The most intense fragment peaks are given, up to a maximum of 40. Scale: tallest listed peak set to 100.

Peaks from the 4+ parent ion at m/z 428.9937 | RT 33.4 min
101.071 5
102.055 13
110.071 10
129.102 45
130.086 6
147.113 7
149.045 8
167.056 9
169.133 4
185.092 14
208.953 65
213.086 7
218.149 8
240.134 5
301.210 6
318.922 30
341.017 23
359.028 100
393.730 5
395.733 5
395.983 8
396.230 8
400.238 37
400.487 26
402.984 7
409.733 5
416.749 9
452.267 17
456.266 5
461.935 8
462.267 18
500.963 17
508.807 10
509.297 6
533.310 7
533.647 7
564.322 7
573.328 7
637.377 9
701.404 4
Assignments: 101.071 imm(Q) | 102.055 imm(E) | 129.102 y1-H2O | 130.086 y1-NH3 | 147.113 y1 | 185.092 a2 | 213.086 b2 | 218.149 y2 | 400.238 y14⁴⁺ | 400.487 y14⁴⁺+i | 416.749 y7²⁺ | 452.267 y8²⁺ | 456.266 b12³⁺ | 500.963 y13³⁺ | 508.807 y9²⁺ | 533.310 y14³⁺ | 533.647 y14³⁺+i | 564.322 y10-H2O²⁺ | 573.328 y10²⁺ | 637.377 y11²⁺ | 701.404 y12²⁺
Best hit: DPVQKELATQKKEAK
How sure: high, 99%
Competing matches: none
Modifications: none
Mass error: -0.7 ppm
Intensity explained: 45%
Measured neutral mass: 1711.946 Da
Residues whose order the peaks leave open: T9-K12

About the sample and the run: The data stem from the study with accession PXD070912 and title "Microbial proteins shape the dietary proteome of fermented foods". Sample conditions: material: tempeh; extract: SDS lysate, S-Trap tryptic peptides. Digest: trypsin. Note that the data were acquired on Orbitrap Exploris 480 with HCD fragmentation.